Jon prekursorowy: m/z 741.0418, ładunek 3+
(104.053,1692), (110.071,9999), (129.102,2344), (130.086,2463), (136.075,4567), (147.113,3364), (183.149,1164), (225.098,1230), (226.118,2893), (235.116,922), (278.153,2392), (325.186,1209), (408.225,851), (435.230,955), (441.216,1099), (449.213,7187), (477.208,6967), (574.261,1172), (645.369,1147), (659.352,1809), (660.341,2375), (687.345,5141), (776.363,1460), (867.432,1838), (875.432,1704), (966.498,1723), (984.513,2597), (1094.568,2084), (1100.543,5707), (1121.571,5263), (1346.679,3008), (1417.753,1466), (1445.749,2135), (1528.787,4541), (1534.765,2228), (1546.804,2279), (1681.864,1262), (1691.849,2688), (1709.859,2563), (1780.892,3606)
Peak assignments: y1 +K = 147.113, y2 +M = 278.153, y3 +Y = 441.216, y6 +TYA = 776.363, y7 +V = 875.432, y9 +PQ = 1100.543, y13 = 1534.765, b4 = 477.208, b5 +P = 574.261, b6 +L = 687.345, b9 +PTV = 984.513, b10 +H = 1121.571, b12 +PQ = 1346.679, b13 +V = 1445.749, b14 +T = 1546.804, b15 +Y = 1709.859, b16 +A = 1780.892, y1-18 = 129.102, y1-17 = 130.086, b8-18 = 867.432, b9-18 = 966.498, b14-18 = 1528.787, b15-18 = 1691.849, a4 = 449.213, a6 = 659.352, a13 = 1417.753, a15 = 1681.864, internal-PQ = 226.118, internal-HP = 235.116, internal-PQV = 325.186, internal-PLPTVH = 645.369, internal-PTVHPQ = 660.341, immonium M = 104.053, immonium H = 110.071, immonium Y = 136.075
Top hit: (pyro)-QLDHPLPTVHPQVTYAYMK
Conf.: 99%
Modified residues: cyclisation to pyroglutamate on the N-terminus
Calculated monoisotopic mass: 2220.1038 Da
Matched intensity: 94%
Residues whose order the peaks leave open: Q1-H4, P7-V9, P11-Q12

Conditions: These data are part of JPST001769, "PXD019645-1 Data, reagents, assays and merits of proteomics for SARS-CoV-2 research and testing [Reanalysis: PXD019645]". Enzymatic digestion was performed using trypsin. The instrument used was Orbitrap Fusion Lumos.